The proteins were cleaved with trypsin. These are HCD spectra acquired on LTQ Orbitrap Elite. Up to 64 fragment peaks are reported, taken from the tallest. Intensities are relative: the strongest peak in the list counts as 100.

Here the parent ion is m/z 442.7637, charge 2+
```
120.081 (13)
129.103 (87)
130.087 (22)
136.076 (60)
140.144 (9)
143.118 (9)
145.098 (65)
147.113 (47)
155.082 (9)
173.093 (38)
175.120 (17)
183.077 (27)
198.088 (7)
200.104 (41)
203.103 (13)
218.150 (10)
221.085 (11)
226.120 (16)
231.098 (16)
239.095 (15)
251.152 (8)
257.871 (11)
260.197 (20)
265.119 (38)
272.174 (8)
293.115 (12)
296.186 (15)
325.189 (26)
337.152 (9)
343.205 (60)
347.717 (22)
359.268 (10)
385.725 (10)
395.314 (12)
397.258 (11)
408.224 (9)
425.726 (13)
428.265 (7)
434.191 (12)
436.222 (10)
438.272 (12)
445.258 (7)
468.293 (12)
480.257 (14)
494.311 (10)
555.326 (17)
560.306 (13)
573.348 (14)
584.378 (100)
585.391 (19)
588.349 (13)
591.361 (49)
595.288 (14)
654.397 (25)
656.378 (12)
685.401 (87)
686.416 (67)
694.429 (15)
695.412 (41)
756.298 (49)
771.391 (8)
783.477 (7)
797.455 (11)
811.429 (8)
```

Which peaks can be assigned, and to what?
* 129.103 = y1-H2O
* 130.087 = y1-NH3
* 145.098 = a2
* 147.113 = y1
* 155.082 = b2-H2O
* 173.093 = b2
* 260.197 = y2
* 325.189 = internal PQV
* 359.268 = y3
* 438.272 = internal PQVL
* 584.378 = y5
* 695.412 = y6-NH3
* 783.477 = y7

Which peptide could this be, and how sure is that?
TAQPQVLK (confidence 99%)